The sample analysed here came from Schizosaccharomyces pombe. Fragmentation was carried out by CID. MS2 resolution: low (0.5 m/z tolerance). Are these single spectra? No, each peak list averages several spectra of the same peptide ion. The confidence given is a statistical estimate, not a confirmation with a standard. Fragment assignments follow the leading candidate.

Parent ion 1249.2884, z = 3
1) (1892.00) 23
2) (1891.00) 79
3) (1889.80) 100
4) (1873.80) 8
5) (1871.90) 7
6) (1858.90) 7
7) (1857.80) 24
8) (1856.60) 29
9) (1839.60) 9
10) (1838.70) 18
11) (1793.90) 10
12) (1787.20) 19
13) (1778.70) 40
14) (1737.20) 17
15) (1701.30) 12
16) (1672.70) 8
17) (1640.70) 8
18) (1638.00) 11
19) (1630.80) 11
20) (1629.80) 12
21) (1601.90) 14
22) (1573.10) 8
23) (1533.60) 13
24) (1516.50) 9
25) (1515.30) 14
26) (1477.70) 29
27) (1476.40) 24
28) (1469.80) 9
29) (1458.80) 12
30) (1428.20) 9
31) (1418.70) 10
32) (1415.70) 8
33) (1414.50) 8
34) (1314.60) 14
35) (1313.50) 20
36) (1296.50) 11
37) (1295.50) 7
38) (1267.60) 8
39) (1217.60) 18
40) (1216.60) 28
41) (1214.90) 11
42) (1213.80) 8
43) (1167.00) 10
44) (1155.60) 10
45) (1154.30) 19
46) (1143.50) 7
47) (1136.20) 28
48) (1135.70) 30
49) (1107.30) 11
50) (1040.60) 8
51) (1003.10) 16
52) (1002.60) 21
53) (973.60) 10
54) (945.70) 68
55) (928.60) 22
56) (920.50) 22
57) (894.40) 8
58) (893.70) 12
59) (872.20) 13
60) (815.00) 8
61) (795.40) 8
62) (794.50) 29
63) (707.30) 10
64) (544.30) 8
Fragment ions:
ion	m/z
y6	544.30
y7	707.30
y10	1040.60
y11	1154.30
y12	1267.60
y13	1414.50
y16	1629.80
y18	1889.80
y18(2+)	945.70
y22(2+)	1135.70
y32(2+)	1638.00
b11	1143.50
b13	1313.50
b14	1476.40
b15	1533.60
b17(2+)	872.20
b18	1856.60
b18(2+)	928.60
b23(2+)	1167.00
b30(2+)	1601.90
b32(2+)	1672.70
b33(2+)	1701.30
b34(2+)	1737.20
y18-H2O	1871.90
b13-H2O	1295.50
b18-H2O	1838.70
b25(2+) or b13-NH3	1296.50
b13 M+1	1314.60
y13 M+1	1415.70
y16 M+1	1630.80
b18-H2O M+1	1839.60
y18 M+1	1891.00
Call: EHGM[Oxidation]AGIM[Oxidation]NGLAVYGPIIPYGGTFLNFVSYAAGAVR - 99%
Modifications: oxidation on M4 and oxidation on M8
Theoretical neutral mass: 3744.8433 Da
Matched intensity: 57%
Bond coverage: 17 of 35
Protein match: Probable transketolase (SPBC2G5.05, Q9URM2)
Taxon: Schizosaccharomyces pombe